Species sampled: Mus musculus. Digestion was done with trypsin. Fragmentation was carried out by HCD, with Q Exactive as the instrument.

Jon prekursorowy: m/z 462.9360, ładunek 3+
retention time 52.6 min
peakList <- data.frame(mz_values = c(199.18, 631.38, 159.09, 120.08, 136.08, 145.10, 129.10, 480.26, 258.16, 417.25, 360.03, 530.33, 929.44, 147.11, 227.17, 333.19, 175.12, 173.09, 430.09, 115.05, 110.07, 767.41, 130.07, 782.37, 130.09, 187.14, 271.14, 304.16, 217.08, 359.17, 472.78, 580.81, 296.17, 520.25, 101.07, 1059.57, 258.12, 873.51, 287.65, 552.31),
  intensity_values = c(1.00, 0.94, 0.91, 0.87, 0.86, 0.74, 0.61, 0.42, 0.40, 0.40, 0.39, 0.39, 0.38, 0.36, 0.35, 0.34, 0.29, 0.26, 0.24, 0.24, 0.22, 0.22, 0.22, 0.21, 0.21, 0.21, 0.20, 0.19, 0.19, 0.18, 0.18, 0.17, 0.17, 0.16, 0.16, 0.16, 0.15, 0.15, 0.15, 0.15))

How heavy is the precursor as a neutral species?
Neutral mass: 1385.786 Da; formula: (m/z − 1.00728) × 3.

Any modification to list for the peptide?
Yes, namely a diglycine remnant of ubiquitin on K6.

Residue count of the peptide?
11 residues in total.

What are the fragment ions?
175.12 y1 +R; 304.16 y2 +E; 417.25 y3 +L; 530.33 y4 +L; 631.38 y5 +T; 873.51 y6 +K(gg); 472.78 y7(2+) +A; 1059.57 y8 +D; 580.81 y9(2+) +T; 227.17 b2 +IL; 199.18 a2

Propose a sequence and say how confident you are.
ILTDAK(gg)TLLER
Posterior probability: 99%

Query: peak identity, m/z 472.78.
Peak m/z 472.78 -> y7(2+): the last 7 residues (AKTLLER), charge 2+.